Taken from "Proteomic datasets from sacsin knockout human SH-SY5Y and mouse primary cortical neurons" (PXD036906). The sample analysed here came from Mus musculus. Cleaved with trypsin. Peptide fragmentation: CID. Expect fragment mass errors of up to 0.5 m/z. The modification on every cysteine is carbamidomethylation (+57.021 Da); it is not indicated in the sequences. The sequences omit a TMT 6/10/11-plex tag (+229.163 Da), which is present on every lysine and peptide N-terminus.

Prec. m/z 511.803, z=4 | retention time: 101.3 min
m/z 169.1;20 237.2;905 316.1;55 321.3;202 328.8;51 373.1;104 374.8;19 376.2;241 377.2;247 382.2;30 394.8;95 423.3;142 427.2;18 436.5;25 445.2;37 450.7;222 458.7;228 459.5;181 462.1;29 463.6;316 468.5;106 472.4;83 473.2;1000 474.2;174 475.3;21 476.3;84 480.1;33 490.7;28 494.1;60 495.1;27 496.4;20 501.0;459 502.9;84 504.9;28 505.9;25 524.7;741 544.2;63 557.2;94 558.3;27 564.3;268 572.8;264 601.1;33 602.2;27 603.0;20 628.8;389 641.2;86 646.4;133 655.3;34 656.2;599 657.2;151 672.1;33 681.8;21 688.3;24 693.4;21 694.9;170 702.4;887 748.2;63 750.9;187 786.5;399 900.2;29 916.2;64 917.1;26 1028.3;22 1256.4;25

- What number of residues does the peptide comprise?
  Residues: 14.

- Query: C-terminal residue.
  The residue is lysine (K).

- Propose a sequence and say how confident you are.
  LVDVPFQVEFPAPK
Match confidence: 99%

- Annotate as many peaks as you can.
  y2 473.2
y2^2 237.2
b10^2 702.4
b4 656.2
b12^2 786.5
b9^2 628.8
y8^2 572.8
b5^2 377.2
y1 376.2
y4^2 321.3
b11^2 750.9
y6^2 459.5
y2 isotope 474.2
y10^2 694.9
b4 isotope 657.2
y9^2 646.4
y5^2 394.8
b3 557.2
y4 641.2
y3 544.2
b3 isotope 558.3
b9 1256.4
b10-H2O^2 693.4

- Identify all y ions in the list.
  y1, y2, y3, y4, y5, y6, y8, y9 and y10.

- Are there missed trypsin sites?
  Missed sites: 0.

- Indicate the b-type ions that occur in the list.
  b3, b4, b5, b9, b10, b11 and b12.

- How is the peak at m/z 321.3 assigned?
  Ion y4^2 is the peak at m/z 321.3: the last 4 residues (PAPK), charge 2+.